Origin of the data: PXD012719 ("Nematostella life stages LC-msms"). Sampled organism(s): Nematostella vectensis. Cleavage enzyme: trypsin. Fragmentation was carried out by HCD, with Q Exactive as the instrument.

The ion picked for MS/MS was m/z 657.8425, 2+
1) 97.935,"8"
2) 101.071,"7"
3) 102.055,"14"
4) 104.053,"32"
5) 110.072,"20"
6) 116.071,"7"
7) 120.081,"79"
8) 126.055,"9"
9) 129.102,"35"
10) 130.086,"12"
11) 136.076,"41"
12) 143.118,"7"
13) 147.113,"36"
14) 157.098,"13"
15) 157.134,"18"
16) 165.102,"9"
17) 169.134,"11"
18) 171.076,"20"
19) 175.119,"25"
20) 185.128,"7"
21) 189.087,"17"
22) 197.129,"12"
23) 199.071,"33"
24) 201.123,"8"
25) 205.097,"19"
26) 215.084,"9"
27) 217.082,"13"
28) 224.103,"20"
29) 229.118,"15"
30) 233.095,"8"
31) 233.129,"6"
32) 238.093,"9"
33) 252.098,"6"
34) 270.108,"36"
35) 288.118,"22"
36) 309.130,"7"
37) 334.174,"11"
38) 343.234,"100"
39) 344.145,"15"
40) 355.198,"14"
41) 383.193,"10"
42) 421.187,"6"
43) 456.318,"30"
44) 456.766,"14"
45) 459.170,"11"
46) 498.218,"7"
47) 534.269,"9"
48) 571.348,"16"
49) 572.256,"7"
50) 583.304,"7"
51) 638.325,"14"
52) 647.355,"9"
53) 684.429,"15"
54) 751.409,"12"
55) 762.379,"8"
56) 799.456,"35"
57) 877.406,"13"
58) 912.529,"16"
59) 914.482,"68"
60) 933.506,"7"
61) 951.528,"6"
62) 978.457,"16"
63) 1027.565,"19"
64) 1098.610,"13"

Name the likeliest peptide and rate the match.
{"ESALDDLDLPVK": "confident, 99%"}

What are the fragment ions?
102.055 a1, 129.102 y1-18, 130.086 y1-17, 147.113 y1, 157.134 int AL-28, 169.134 int PV-28, 185.128 int AL, 189.087 a2, 197.129 int PV, 199.071 b2-18, 201.123 int LD-28, 217.082 b2, 229.118 int LD, 270.108 b3-18, 288.118 b3, 343.234 y3, 344.145 int LDD, 383.193 b4-18, 456.318 y4, 459.170 int DDLD, 498.218 b5-18, 571.348 y5, 684.429 y6, 799.456 y7, 914.482 y8, 1027.565 y9, 1098.610 y10

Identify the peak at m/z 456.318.
m/z 456.318 is assigned as y4, that is, the last 4 residues (LPVK), charge 1+.